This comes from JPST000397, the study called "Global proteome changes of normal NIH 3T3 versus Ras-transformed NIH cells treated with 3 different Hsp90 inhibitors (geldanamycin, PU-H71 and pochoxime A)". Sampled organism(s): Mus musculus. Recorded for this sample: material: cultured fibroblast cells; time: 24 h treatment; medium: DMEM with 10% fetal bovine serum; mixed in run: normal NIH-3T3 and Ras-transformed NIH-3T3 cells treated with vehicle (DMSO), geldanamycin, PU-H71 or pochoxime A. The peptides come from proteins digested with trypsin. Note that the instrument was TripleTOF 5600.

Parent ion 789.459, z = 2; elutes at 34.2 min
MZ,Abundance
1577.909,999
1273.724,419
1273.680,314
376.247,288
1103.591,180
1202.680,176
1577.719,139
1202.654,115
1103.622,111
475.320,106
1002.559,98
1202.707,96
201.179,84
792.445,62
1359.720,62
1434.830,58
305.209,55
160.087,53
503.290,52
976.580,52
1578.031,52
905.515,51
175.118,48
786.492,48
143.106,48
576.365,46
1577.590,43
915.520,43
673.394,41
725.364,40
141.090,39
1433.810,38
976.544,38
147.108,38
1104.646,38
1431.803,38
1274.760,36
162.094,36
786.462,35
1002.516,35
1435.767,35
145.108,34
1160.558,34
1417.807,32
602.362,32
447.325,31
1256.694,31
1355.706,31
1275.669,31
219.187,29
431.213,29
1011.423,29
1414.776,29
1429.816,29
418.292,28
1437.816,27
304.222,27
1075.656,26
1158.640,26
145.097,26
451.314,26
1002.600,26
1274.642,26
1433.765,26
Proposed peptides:
* (itraq8)-AVTSEIAVLQSR (confidence 0.99)
Calculated mass: 1576.9091 Da
Cleavages seen: 9 of 11
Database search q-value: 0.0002
Source protein: Dolichyl-diphosphooligosaccharide--protein glycosyltransferase subunit 1 (Rpn1, Q91YQ5)
Protein positions: 526-537
Species: Mus musculus
Order not fixed by the main ion series: L9-S11
Peak assignments:
175.118 y1
376.247 b1
431.213 internal-TSEI
447.325 a2
475.320 b2
503.290 y4
576.365 b3
602.362 y5
673.394 y6
786.492 y7
792.445 b5
905.515 b6
915.520 y8
976.544 b7
1002.559 y9
1103.591 y10
1202.680 y11
1577.909 precursor